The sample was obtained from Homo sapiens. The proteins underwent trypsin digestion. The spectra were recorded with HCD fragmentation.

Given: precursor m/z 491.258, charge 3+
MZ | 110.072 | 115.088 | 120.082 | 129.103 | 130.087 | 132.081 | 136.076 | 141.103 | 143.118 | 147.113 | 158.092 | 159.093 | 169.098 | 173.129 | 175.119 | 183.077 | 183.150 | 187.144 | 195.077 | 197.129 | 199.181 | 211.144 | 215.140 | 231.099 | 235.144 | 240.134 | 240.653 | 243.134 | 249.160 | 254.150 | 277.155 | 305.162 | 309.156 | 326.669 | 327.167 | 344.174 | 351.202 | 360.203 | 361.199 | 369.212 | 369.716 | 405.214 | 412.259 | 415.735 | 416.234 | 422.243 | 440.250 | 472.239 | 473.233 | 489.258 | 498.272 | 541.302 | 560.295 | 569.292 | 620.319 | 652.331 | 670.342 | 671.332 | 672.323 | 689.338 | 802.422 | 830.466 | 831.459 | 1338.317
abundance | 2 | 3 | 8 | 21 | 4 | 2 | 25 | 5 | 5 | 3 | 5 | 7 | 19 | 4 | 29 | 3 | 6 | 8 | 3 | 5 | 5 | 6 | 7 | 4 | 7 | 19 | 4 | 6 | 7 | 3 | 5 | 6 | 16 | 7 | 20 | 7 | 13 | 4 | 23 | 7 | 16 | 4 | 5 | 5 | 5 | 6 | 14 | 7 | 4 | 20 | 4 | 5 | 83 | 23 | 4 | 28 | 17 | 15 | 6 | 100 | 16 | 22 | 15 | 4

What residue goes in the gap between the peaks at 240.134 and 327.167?
The spacing comes out at 87.033. That corresponds to serine (S), residue mass 87.032.

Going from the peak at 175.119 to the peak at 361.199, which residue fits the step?
The interval measures 186.080 and matches tryptophan (W), residue mass 186.079.

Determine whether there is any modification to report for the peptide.
No, none.

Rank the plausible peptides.
PAASLETLEAQWR
Reliability: 99%

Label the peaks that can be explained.
- 175.119: y1
- 361.199: y2
- 489.258: y3
- 560.295: y4
- 689.338: y5
- 802.422: y6
- 652.331: y11++
- 169.098: b2
- 240.134: b3
- 327.167: b4
- 440.250: b5
- 569.292: b6
- 670.342: b7
- 158.092: y1-NH3
- 344.174: y2-NH3
- 671.332: y5-H2O
- 309.156: b4-H2O
- 422.243: b5-H2O
- 141.103: a2
- 412.259: a5
- 541.302: a6
- 187.144: int. TL-CO
- 197.129: int. TL-H2O
- 215.140: int. TL
- 231.099: int. ET
- 243.134: int. LE
- 159.093: immonium W

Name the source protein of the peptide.
Protein FAM187B (FAM187B, Q17R55), residues 298 to 310.